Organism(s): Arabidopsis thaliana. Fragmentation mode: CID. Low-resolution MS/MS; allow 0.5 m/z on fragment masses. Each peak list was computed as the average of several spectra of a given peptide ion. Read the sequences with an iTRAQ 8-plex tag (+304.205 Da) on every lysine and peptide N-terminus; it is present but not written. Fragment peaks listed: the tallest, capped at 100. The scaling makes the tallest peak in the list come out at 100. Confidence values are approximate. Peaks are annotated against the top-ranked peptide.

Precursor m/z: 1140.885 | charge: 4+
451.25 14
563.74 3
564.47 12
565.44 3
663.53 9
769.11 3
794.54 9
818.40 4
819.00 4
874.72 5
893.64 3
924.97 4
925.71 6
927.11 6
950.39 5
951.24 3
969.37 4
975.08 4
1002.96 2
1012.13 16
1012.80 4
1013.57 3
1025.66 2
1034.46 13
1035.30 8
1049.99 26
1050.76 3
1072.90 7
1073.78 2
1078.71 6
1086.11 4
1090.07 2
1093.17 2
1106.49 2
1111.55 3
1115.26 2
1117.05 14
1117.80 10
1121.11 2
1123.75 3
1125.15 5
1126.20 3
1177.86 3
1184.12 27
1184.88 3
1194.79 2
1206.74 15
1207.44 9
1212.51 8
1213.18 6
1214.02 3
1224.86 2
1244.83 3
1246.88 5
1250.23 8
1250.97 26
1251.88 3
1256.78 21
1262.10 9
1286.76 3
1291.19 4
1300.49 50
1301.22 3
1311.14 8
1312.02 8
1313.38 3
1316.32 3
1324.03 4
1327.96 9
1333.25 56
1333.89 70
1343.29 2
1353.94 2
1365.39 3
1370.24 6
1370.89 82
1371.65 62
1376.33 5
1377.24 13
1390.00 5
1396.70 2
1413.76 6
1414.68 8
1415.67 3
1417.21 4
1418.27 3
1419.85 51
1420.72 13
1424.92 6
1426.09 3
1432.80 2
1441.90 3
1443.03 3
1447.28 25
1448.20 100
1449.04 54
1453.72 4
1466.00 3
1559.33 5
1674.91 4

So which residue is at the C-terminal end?
K, lysine.

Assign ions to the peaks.
451.25: y1 +K | 564.47: y2 +L | 663.53: y3 +V | 794.54: y4 +M | 1212.51: y8 | 1327.96: y9 +D | 1414.68: y10 +S | 1034.46: b14^2+ | 1262.10: b18^2+ | 1424.92: b22^2+ | 1012.13: b24^3+ +GQ | 1049.99: b25^3+ +L | 1674.91: b27^2+ +SD | 1117.05: b27^3+ | 1300.49: b32^3+ | 1333.25: b33^3+ +V | 1370.89: b34^3+ +L | 1396.70: y10-H2O | 565.44: y2 13C | 1415.67: y10 13C

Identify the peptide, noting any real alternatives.
DALAVVGDIIHQVKPDEIVGVAGQLSDAESMMVLK
Confidence: firm
Other contenders: none

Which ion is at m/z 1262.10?
The signal at m/z 1262.10 is annotated b18^2+: the first 18 residues (DALAVVGDIIHQVKPDEI), charge 2+.

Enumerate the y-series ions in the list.
y1, y2, y3, y4, y8, y9 and y10.